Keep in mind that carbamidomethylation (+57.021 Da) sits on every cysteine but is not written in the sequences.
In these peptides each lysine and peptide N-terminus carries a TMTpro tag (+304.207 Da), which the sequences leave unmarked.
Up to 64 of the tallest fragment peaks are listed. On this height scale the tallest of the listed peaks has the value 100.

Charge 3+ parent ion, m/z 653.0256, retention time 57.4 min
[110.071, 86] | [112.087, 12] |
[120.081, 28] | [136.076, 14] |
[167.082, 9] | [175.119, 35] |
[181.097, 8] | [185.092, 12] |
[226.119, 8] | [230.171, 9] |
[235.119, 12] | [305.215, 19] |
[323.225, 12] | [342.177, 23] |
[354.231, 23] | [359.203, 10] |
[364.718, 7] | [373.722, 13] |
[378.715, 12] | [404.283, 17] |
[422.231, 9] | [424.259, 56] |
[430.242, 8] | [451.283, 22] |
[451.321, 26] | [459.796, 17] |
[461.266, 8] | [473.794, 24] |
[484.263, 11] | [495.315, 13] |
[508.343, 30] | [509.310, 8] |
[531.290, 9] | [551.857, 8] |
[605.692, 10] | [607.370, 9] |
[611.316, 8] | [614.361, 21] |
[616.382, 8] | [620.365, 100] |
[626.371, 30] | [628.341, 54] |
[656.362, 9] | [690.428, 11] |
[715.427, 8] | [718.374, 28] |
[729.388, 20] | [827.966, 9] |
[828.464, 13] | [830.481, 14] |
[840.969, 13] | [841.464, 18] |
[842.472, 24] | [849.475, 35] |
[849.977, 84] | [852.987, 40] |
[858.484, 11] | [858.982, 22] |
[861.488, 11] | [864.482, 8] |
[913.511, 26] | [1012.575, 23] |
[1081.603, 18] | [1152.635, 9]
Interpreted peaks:
y1 175.119
y3 359.203
y4 430.242
y5 531.290
y6 628.341
y7 729.388
y8 842.472
y9 913.511
y10 1012.575
b1 404.283
b3++ 354.231
y3-NH3 342.177
y6-NH3 611.316
y11-H3PO4 1081.603
y12-H3PO4 1152.635
b3-NH3 690.428
b5-H3PO4++ 424.259
b6-H3PO4++ 473.794
b7-H3PO4++ 509.310
b9-H3PO4++ 616.382
b9-H2O++ 656.362
b11-H3PO4++ 715.427
p-H3PO4+++ 620.365
internal PS-H2O 167.082
internal PS 185.092
imm. R-NH3 112.087
imm. F 120.081
tag ion 305.215
Sequence: VFRAS[Phospho]VALTPTAPSR
Confidence: 99%
Alternative assignments: none
Formula: C78[13C]7H143N22[15N]2O26P
Protein: Protein ITPRID2 (ITPRID2, P28290)
Protein positions: 1148-1162
Species: Homo sapiens
Measured neutral mass: 1956.055 Da
Order taken from the database: F2-R3, A4-S5, P13-S14

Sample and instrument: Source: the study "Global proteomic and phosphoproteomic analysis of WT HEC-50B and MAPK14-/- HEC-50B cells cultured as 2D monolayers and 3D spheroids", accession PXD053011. The sample was sourced from Homo sapiens. Sample conditions: strain: HEC-50B; material: cells; time: 12 days culture; extract: phosphopeptides (Fe-NTA enrichment); mixed conditions: wild type and MAPK14 knockout, 2D monolayer and 3D spheroid; fraction: 2. Peptides were generated by digestion with trypsin. Instrument: Orbitrap Exploris 480 (fragmentation by HCD).